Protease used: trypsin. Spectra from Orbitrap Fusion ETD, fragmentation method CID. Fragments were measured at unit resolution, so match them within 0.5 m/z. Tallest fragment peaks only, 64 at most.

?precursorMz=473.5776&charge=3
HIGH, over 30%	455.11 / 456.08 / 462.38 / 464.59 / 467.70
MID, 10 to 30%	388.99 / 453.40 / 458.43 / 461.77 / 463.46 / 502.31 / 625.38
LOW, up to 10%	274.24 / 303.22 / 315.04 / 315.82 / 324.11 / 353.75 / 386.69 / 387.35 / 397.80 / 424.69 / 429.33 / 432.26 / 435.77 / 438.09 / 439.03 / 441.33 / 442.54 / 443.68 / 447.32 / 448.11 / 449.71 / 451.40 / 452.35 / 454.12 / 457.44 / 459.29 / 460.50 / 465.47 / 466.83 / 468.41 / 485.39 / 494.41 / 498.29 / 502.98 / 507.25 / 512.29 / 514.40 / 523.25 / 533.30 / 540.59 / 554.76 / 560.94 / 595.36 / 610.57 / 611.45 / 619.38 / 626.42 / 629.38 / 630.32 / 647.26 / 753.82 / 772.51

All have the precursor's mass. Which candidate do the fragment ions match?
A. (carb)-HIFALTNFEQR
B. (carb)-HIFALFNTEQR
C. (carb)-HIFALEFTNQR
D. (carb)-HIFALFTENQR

(B)

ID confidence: highly likely
Peak identities: y2 = 303.22, b6²⁺ = 386.69, y3 = 432.26, b3 = 441.33, prec-H2O³⁺ = 467.70, b8²⁺ = 494.41, b4 = 512.29, y4 = 533.30, b5 = 625.38, b5 M+1 = 626.42, y5 = 647.26, b6 = 772.51